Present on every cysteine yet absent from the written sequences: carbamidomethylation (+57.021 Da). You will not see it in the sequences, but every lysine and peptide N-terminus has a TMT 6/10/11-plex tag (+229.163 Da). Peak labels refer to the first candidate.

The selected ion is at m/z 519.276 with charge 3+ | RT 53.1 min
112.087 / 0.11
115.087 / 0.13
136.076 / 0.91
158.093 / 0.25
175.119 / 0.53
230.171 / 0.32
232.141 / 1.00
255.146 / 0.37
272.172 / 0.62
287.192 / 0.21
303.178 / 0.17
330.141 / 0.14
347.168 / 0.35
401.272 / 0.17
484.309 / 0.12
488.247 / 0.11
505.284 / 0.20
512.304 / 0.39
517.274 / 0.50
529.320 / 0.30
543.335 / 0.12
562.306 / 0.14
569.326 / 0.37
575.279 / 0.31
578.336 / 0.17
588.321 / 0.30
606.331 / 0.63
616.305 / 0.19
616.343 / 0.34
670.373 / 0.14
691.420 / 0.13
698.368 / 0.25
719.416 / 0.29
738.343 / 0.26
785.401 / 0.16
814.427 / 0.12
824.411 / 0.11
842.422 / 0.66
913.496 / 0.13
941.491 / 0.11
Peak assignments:
mz,ion
112.087,immonium R-NH3
136.076,immonium Y
158.093,y1-NH3
175.119,y1
230.171,tag ion
255.146,y2-NH3
272.172,y2
488.247,y4
505.284,b3
517.274,y9-H2O++
575.279,y5
578.336,a4
588.321,b4-H2O
606.331,b4
691.420,a5
719.416,b5
738.343,y6
Matches:
1. SSTTLVYSSEPR: near certain, 99%
Calculated mass: 1554.8092 Da
Explained intensity: 51%
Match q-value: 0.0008
Organism: Drosophila melanogaster

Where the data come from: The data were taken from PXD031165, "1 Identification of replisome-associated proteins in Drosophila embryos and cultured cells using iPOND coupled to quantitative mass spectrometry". Species sampled: Drosophila melanogaster. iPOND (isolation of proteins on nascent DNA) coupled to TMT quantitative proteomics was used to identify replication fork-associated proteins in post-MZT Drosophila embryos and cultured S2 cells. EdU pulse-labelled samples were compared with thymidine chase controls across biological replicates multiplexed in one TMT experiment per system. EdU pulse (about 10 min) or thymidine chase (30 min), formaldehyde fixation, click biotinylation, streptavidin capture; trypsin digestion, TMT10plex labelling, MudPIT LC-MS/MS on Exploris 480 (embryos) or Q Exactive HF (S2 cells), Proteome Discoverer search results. Sample conditions: extract: iPOND streptavidin pull-down of EdU-labelled nascent chromatin; multiplexed conditions: EdU pulse and thymidine chase replicates. Proteins were digested with trypsin. Precursors were fragmented using HCD.